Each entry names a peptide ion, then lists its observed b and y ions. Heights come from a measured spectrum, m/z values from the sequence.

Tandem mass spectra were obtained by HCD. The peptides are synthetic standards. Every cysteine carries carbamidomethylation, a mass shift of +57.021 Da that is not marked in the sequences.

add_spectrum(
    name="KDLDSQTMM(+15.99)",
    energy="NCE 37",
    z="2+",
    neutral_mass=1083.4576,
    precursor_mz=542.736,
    peakList={166.053: (100, "y1"), 244.129: (7, "b2"), 297.094: (22, "y2"), 357.213: (7, "b3"), 398.141: (2, "y3"), 472.240: (13, "b4"), 559.272: (5, "b5"), 687.331: (10, "b6"), 788.378: (10, "b7"), 919.419: (2, "b8")}
)

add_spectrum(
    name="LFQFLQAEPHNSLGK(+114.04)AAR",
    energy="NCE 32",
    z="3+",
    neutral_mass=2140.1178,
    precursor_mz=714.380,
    peakList={175.119: (11, "y1"), 246.156: (3, "y2"), 261.160: (31, "b2"), 317.193: (7, "y3"), 389.218: (48, "b3"), 534.289: (29, "y9^2"), 536.287: (9, "b4"), 559.331: (3, "y4"), 582.815: (88, "y10^2"), 616.353: (23, "y5"), 647.337: (6, "y11^2"), 649.371: (1, "b5"), 682.855: (25, "y12^2"), 746.884: (18, "y13^2"), 777.429: (3, "b6"), 803.426: (45, "y14^2"), 816.469: (27, "y7"), 876.961: (49, "y15^2"), 930.512: (44, "y8"), 940.990: (12, "y16^2"), 1014.524: (5, "y17^2"), 1067.570: (11, "y9"), 1164.623: (100, "y10"), 1293.666: (12, "y11"), 1364.703: (16, "y12"), 1492.761: (4, "y13")}
)

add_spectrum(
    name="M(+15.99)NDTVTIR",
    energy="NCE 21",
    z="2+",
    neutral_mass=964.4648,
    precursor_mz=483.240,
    peakList={175.119: (33, "y1"), 262.086: (58, "b2"), 288.203: (21, "y2"), 377.113: (35, "b3"), 389.251: (100, "y3"), 478.160: (20, "b4"), 488.319: (58, "y4"), 577.229: (10, "b5"), 589.367: (70, "y5"), 678.276: (3, "b6"), 704.394: (84, "y6"), 791.360: (3, "b7"), 818.437: (30, "y7")}
)

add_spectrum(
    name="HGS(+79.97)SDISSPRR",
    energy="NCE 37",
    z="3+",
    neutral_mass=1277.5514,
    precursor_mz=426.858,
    peakList={175.119: (58, "y1"), 195.088: (52, "b2"), 214.640: (11, "y3^2"), 258.156: (11, "y4^2"), 301.672: (13, "y5^2"), 358.214: (100, "y6^2"), 415.728: (10, "y7^2"), 428.273: (12, "y3"), 515.305: (8, "y4"), 602.337: (20, "y5")}
)

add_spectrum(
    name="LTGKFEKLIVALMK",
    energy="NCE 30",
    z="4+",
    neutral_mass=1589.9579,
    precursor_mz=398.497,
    peakList={147.113: (62, "y1"), 215.139: (37, "b2"), 278.153: (100, "y2"), 391.237: (39, "y3"), 402.734: (22, "b7^2"), 459.276: (16, "b8^2"), 459.616: (11, "y12^3"), 462.274: (99, "y4"), 493.299: (14, "y13^3"), 561.343: (71, "y5"), 596.362: (14, "y10^2"), 674.427: (34, "y6"), 688.920: (7, "y12^2"), 787.511: (15, "y7"), 804.461: (16, "b7"), 915.606: (9, "y8"), 917.545: (21, "b8")}
)

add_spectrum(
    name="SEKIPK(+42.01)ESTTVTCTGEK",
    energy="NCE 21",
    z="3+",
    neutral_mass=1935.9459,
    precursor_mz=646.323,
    peakList={147.113: (2, "y1"), 217.082: (10, "b2"), 333.177: (3, "y3"), 345.177: (4, "b3"), 348.155: (5, "y6^2"), 363.213: (10, "b6^2"), 397.689: (10, "y7^2"), 427.735: (32, "b7^2"), 434.225: (2, "y4"), 448.213: (14, "y8^2"), 458.261: (28, "b4"), 471.251: (17, "b8^2"), 498.737: (11, "y9^2"), 521.774: (21, "b9^2"), 542.253: (9, "y10^2"), 572.298: (25, "b10^2"), 594.255: (22, "y5"), 606.774: (3, "y11^2"), 621.832: (40, "b11^2"), 672.356: (18, "b12^2"), 695.303: (100, "y6"), 725.419: (11, "b6"), 740.353: (36, "y13^2"), 794.371: (60, "y7"), 796.895: (4, "y14^2"), 854.462: (22, "b7"), 860.943: (19, "y15^2"), 895.419: (55, "y8"), 941.494: (4, "b8"), 996.467: (19, "y9"), 1042.542: (10, "b9"), 1083.499: (17, "y10"), 1212.541: (3, "y11")}
)

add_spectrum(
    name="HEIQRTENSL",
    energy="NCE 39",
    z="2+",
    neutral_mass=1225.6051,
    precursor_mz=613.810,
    peakList={110.071: (100, "immonium H"), 132.102: (4, "y1"), 219.134: (5, "y2"), 267.109: (41, "b2"), 332.680: (2, "b5^2"), 380.193: (5, "b3"), 447.725: (6, "b7^2"), 504.746: (7, "b8^2"), 508.251: (2, "b4"), 548.263: (4, "b9^2"), 719.368: (4, "y6"), 847.427: (25, "y7"), 894.443: (3, "b7"), 960.511: (54, "y8"), 1008.486: (3, "b8"), 1089.553: (56, "y9")}
)

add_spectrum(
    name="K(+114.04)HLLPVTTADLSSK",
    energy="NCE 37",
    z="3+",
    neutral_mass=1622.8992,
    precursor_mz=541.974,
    peakList={147.113: (21, "y1"), 234.145: (24, "y2"), 247.148: (7, "b3^2"), 303.690: (6, "b4^2"), 321.177: (45, "y3"), 352.216: (27, "b5^2"), 380.204: (38, "b2"), 434.261: (40, "y4"), 493.288: (44, "b3"), 549.288: (37, "y5"), 606.372: (100, "b4"), 620.325: (55, "y6"), 703.425: (4, "b5"), 721.373: (51, "y7"), 802.493: (27, "b6"), 822.420: (70, "y8"), 921.489: (8, "y9"), 1018.542: (4, "y10")}
)

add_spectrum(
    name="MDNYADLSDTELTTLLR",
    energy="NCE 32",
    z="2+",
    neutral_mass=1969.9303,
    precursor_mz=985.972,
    peakList={175.119: (16, "y1"), 247.075: (24, "b2"), 288.203: (10, "y2"), 361.118: (54, "b3"), 401.287: (7, "y3"), 502.335: (11, "y4"), 524.181: (13, "b4"), 595.218: (6, "b5"), 603.382: (18, "y5"), 710.245: (6, "b6"), 716.466: (20, "y6"), 823.329: (3, "b7"), 845.509: (13, "y7"), 946.557: (41, "y8"), 1061.584: (37, "y9"), 1148.616: (100, "y10"), 1261.700: (42, "y11"), 1376.727: (63, "y12"), 1447.764: (53, "y13"), 1610.827: (9, "y14"), 1724.870: (2, "y15")}
)

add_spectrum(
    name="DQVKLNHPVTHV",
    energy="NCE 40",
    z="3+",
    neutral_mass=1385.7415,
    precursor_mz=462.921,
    peakList={118.086: (17, "y1"), 228.134: (4, "y4^2"), 244.093: (100, "b2"), 255.145: (89, "y2"), 276.661: (36, "y5^2"), 343.161: (12, "b3"), 345.190: (6, "y6^2"), 356.193: (55, "y3"), 402.212: (5, "y7^2"), 418.225: (8, "b7^2"), 455.261: (21, "y4"), 458.754: (5, "y8^2"), 466.751: (1, "b8^2"), 471.256: (2, "b4"), 516.285: (3, "b9^2"), 522.801: (8, "y9^2"), 552.314: (59, "y5"), 584.340: (9, "b5"), 698.383: (7, "b6"), 803.416: (4, "y7"), 835.442: (11, "b7"), 916.500: (5, "y8")}
)

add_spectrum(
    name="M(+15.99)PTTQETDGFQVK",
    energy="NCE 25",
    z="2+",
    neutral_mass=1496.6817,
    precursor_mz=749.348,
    peakList={147.113: (35, "y1"), 245.095: (100, "b2"), 246.181: (35, "y2"), 346.143: (23, "b3"), 374.240: (23, "y3"), 447.191: (15, "b4"), 521.308: (8, "y4"), 526.256: (12, "y9^2"), 575.249: (15, "b5"), 576.780: (8, "y10^2"), 578.330: (65, "y5"), 627.304: (15, "y11^2"), 675.830: (46, "y12^2"), 693.357: (38, "y6"), 704.292: (15, "b6"), 794.404: (73, "y7"), 805.340: (8, "b7"), 920.367: (19, "b8"), 923.447: (69, "y8"), 977.388: (12, "b9"), 1051.505: (50, "y9"), 1124.456: (8, "b10"), 1152.553: (65, "y10"), 1252.515: (12, "b11"), 1253.601: (42, "y11"), 1350.654: (12, "y12")}
)

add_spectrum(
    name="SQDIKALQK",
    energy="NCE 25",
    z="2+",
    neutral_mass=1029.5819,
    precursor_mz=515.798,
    peakList={147.113: (41, "y1"), 216.098: (78, "b2"), 275.171: (11, "y2"), 331.125: (51, "b3"), 350.739: (4, "y6^2"), 388.255: (7, "y3"), 408.253: (20, "y7^2"), 442.745: (3, "b8^2"), 444.209: (15, "b4"), 459.293: (24, "y4"), 472.282: (15, "y8^2"), 572.304: (2, "b5"), 587.388: (38, "y5"), 643.341: (9, "b6"), 700.472: (30, "y6"), 756.425: (17, "b7"), 815.499: (100, "y7"), 884.484: (24, "b8")}
)

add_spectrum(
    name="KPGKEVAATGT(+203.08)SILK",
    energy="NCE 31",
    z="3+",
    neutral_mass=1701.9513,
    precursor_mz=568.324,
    peakList={147.113: (69, "y1"), 187.144: (6, "y3^2"), 226.155: (75, "b2"), 260.197: (100, "y2"), 283.176: (43, "b3"), 320.195: (11, "b6^2"), 355.713: (35, "b7^2"), 373.281: (17, "y3"), 391.232: (11, "b8^2"), 411.271: (41, "b4"), 441.756: (20, "b9^2"), 460.313: (27, "y4"), 540.314: (26, "b5"), 582.330: (26, "y10^2"), 639.382: (51, "b6"), 710.420: (51, "b7"), 764.440: (20, "y5"), 781.457: (51, "b8"), 787.935: (11, "y14^2"), 821.461: (65, "y6"), 882.504: (20, "b9"), 922.509: (60, "y7"), 993.546: (28, "y8"), 1064.583: (11, "y9")}
)

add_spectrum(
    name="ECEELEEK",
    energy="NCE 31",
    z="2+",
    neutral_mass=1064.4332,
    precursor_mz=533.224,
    peakList={147.113: (53, "y1"), 276.155: (67, "y2"), 290.081: (19, "b2"), 405.198: (65, "y3"), 419.123: (6, "b3"), 468.703: (23, "y7^2"), 518.282: (81, "y4"), 647.325: (57, "y5"), 776.367: (100, "y6"), 936.398: (6, "y7")}
)